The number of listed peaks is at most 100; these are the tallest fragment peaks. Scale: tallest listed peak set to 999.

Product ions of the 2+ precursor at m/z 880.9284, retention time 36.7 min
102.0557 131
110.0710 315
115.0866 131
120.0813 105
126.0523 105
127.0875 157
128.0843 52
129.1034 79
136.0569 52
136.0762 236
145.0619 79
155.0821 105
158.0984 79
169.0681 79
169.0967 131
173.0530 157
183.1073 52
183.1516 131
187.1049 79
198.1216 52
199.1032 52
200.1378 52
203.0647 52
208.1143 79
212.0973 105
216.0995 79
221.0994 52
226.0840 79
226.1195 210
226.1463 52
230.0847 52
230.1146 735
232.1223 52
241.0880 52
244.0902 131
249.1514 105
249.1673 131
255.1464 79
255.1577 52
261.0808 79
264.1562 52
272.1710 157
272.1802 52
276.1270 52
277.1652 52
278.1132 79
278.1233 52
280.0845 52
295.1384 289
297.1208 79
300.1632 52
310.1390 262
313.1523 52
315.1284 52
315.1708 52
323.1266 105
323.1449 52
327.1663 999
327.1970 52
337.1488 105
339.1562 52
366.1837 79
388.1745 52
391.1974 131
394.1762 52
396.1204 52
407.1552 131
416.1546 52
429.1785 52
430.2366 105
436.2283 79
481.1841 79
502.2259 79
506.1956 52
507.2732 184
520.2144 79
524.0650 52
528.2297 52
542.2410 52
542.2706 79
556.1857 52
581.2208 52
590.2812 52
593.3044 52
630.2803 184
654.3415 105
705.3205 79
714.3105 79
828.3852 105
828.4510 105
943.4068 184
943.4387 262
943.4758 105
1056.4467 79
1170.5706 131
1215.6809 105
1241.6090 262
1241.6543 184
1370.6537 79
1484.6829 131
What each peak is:
102.0557,imm E
120.0813,imm F
129.1034,y1-H2O
136.0762,imm Y
391.1974,b3
502.2259,b4-H2O
507.2732,y5
654.3415,y6
705.3205,b6
943.4387,y9
1170.5706,y11
1241.6090,y12
1370.6537,y13
1484.6829,y14
Rank 1: LYNEANIDSSFATSTK, almost certain, 99%
Modified residues: none
Calculated monoisotopic mass: 1759.8265 Da
Share of listed intensity explained: 18%
Backbone bonds with an ion: 8 of 15
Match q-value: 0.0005
Neutral mass: 1759.842 Da
Residues the ladder does not order: L1-Y2, D8-S10, A12-K16

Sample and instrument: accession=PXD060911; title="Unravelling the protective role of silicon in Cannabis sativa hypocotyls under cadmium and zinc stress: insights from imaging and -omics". The sample under study is from Cannabis sativa. Protein cleavage by trypsin. Instrument: TripleTOF 6600, CID.